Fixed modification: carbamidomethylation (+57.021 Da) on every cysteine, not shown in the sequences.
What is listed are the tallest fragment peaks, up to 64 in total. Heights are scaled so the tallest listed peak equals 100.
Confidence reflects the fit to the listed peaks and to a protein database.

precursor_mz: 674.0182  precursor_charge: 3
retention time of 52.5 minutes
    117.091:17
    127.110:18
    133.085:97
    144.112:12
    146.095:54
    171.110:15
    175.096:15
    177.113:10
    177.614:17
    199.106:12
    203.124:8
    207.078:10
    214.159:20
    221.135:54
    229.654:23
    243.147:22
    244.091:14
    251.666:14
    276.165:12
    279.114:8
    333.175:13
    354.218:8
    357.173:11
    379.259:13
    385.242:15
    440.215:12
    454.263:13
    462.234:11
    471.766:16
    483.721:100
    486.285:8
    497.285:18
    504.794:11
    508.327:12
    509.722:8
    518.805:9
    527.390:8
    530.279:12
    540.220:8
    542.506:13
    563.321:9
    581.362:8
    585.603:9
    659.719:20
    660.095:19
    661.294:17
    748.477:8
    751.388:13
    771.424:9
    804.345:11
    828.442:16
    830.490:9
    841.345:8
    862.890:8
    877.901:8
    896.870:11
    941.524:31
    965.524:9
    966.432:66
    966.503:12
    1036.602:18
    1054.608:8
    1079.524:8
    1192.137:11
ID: AVITSLLDQIPEMFADTR (probable)
Modifications: none
Calculated mass: 2019.0347 Da
Error: -0.9 ppm
Matched intensity: 28%
Bond coverage: 6 of 17
From protein: Protein transport protein Sec24C (SEC24C, P53992)
Position in protein: 596-613
Taxon: Homo sapiens
Precursor neutral mass: 2019.033 Da
Peak labels:
  171.11 b2
  276.17 y2
  357.17 int LDQ
  385.24 b4
  454.26 b5-H2O
  462.23 y4
  483.72 y8++
  941.52 b9
  966.43 y8
  1036.60 b10-H2O
  1054.61 b10
  1079.52 y9

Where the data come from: The specimen is from Homo sapiens. The sample: strain: HepaRG; material: differentiated HepaRG cells. The digestion used trypsin. Mass spectrometer used: 6550 iFunnel Q-TOF LC/MS.